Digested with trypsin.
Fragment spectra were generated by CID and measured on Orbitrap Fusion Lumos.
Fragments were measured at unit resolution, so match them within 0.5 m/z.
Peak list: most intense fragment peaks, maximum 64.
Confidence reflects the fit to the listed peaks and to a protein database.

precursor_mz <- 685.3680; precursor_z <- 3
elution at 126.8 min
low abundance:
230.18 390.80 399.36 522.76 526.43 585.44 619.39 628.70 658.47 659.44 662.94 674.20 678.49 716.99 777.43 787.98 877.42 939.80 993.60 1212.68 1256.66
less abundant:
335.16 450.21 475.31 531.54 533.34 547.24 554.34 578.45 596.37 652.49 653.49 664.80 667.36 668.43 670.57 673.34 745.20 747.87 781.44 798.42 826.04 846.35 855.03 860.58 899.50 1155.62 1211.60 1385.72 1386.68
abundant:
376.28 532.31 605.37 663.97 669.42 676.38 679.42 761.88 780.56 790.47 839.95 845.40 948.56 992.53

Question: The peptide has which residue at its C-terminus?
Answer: Lysine, written K.

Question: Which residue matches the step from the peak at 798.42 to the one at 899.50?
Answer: The interval measures 101.08 and matches threonine (T), residue mass 101.05.

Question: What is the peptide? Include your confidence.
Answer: (+229.16)-ASLGTADFYTEHGVK(+229.16) (99%)

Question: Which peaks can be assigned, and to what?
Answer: 376.28 y1; 475.31 y2; 532.31 y3; 669.42 y4; 798.42 y5; 899.50 y6; 450.21 y6 2+; 605.37 y8 2+; 662.94 y9 2+; 777.43 y12 2+; 877.42 y14 2+; 585.44 y14 3+; 659.44 b5; 845.40 b7; 992.53 b8; 1155.62 b9; 578.45 b9 2+; 1256.66 b10; 628.70 b10 2+; 1385.72 b11; 761.88 b12 2+; 790.47 b13 2+; 839.95 b14 2+; 652.49 y4-NH3; 522.76 y7-H2O 2+; 596.37 y8-H2O 2+; 679.42 precursor-H2O 3+; 533.34 y3 13C; 670.57 y4 13C; 846.35 b7 13C; 993.60 b8 13C; 1386.68 b11 13C

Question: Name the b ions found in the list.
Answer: b5, b7, b8, b9, b10, b11, b12, b13 and b14.